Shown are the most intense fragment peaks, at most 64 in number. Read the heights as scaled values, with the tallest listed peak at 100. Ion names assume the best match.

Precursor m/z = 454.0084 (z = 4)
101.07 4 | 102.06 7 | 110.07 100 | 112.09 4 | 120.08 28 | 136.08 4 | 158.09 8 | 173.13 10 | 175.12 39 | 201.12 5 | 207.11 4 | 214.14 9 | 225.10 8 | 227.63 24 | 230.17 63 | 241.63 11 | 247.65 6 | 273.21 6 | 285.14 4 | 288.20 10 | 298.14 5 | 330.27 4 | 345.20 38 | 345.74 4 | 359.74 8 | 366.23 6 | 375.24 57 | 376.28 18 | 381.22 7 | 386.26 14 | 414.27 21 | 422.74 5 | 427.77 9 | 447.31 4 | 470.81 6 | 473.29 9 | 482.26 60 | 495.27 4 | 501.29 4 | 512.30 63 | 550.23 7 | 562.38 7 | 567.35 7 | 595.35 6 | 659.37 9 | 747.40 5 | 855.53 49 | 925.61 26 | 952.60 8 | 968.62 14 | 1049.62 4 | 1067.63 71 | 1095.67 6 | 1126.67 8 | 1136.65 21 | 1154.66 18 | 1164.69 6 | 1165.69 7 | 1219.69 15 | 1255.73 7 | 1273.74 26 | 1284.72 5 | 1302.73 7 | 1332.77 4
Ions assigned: Imm-H at 110.07, Imm-R-NH3 at 112.09, Imm-F at 120.08, y_1-NH3 at 158.09, internal SL-CO at 173.13, y_1 at 175.12, internal SL at 201.12, internal HS at 225.10, whole tag at 230.17, b_2++ at 241.63, y_4-H2O++ at 247.65, internal FH at 285.14, y_2 at 288.20, b_1 at 345.20, y_3 at 375.24, internal K(tmt)D at 473.29, b_2 at 482.26, y_4-NH3 at 495.27, y_4 at 512.30, a_3 at 567.35, b_3 at 595.35, y_5 at 659.37, b_4 at 952.60, b_5-H2O at 1049.62, b_5 at 1067.63, a_6 at 1126.67, b_6-H2O at 1136.65, b_6 at 1154.66
Ranking:
#1 (tmt)-DHIK(tmt)DSFHSLR	confident, 99%
Modifications: a TMT 6/10/11-plex tag on the N-terminus and a TMT 6/10/11-plex tag on K4; Formula: C75[13C]8H131N21[15N]2O22; Monoisotopic mass: 1812.0048 Da; Mass error: -0.2 ppm; Intensity explained: 65%; Bonds covered: 10 of 10; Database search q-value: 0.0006; Species: Homo sapiens; Observed mass: 1812.004 Da; Order not shown by the fragments: none

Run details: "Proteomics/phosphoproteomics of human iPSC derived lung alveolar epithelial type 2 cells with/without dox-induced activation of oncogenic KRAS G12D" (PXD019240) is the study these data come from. The sample comes from Homo sapiens. Sample details: strain: iPSC line with NKX2-1 GFP and SFTPC tdTomato reporters; material: iPSC-derived alveolar epithelial type 2 cells; genotype: doxycycline-inducible KRAS G12D in AAVS1; extract: whole proteome; tmt mix: doxycycline vs vehicle. Proteins were cut into peptides with trypsin. The instrument used was Q Exactive HF-X. Fragment peaks have been charge-reduced to 1+ wherever their charge could be determined.